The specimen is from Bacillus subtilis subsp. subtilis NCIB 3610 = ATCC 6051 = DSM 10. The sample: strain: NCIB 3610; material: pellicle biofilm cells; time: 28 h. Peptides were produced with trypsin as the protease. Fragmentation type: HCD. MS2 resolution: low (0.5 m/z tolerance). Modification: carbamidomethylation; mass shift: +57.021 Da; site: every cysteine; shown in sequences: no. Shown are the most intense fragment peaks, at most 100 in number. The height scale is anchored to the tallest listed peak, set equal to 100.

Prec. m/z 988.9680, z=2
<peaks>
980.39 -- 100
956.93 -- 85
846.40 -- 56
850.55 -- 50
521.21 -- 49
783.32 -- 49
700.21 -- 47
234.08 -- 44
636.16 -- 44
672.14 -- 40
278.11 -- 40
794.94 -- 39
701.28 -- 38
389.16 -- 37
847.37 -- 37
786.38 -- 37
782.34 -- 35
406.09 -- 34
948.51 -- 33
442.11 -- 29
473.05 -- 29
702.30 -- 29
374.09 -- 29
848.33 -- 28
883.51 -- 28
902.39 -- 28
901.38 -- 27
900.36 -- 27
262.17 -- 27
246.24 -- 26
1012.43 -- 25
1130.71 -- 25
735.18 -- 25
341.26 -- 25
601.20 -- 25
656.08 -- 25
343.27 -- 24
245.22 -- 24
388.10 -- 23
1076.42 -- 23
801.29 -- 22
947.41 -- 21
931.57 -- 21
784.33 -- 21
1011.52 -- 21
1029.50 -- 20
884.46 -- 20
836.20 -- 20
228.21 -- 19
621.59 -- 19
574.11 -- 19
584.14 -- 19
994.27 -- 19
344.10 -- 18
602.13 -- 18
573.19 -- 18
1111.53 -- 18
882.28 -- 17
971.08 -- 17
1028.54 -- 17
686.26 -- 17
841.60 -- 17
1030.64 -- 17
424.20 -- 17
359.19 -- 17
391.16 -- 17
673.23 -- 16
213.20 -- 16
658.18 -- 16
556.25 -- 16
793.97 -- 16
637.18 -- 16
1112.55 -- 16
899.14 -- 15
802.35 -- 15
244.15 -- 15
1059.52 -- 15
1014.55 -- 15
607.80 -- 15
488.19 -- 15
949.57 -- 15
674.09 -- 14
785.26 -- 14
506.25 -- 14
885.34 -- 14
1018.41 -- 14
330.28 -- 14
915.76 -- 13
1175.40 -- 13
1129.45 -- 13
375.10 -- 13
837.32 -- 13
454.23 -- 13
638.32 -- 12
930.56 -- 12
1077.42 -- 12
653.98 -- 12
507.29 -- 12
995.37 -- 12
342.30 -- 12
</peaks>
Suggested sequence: NFETGHGRFPVVDDQMK
How sure: 99%
Formula: C86H129N25O27S | Calculated monoisotopic mass: 1975.9210 Da | Mass error: +0.2 ppm | Protein: Uncharacterized protein YtoI (ytoI, O34921) | Precursor neutral mass: 1975.921 Da | Order taken from the database: N1-F2, T4-H6, G7-F9, P10-V11, M16-K17
Fragment annotation: 278.11 y2+; 406.09 y3+; 521.21 y4+; 636.16 y5+; 735.18 y6+; 931.57 y8+; 793.97 y14++; 262.17 b2+; 391.16 b3+; 686.26 b6+; 786.38 b14++; 850.55 b15++; 388.10 y3-H2O+; 244.15 b2-H2O+; 374.09 b3-NH3+; 882.28 b8-NH3+; 234.08 a2+; 658.18 a6+; 637.18 y5+ isotope